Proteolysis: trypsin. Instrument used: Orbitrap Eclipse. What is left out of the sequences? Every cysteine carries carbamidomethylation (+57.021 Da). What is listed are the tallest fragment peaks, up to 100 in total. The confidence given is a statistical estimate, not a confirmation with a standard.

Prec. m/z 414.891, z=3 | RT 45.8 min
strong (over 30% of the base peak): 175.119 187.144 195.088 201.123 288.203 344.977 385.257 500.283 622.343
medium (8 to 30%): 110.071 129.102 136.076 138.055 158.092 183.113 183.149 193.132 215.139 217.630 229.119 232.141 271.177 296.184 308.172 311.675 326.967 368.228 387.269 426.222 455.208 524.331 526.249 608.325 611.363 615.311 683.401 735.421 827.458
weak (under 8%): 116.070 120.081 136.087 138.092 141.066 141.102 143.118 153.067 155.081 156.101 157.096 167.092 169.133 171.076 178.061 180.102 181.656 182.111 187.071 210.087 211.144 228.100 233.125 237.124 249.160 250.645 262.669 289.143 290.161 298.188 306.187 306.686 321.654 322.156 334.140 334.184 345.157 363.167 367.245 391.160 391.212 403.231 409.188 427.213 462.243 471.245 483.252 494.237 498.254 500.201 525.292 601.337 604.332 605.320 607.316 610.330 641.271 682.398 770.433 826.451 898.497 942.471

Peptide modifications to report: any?
Modifications to report: none.

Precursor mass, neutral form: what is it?
1241.651 Da, which is the difference m/z − 1.00728 multiplied by 3.

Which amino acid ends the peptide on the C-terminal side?
Arginine (R)

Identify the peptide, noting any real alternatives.
VGSTYIPVGHGR
Est. probability: 0.99

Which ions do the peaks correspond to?
175.12 = y_1; 232.14 = y_2; 426.22 = y_4; 525.29 = y_5; 622.34 = y_6; 311.68 = y_6++; 735.42 = y_7; 898.50 = y_8; 157.10 = b_2; 158.09 = y_1-NH3; 409.19 = y_4-NH3; 605.32 = y_6-NH3; 129.10 = a_2; 391.21 = internal PVGH; 110.07 = immonium H; 136.08 = immonium Y
Likely also present: DLANGSASHVLR, 3+, precursor 413.89. Ions: 229.12 = b_2; 288.20 = y_2; 387.27 = y_3; 524.33 = y_4; 611.36 = y_5; 682.40 = y_6; 826.45 = y_8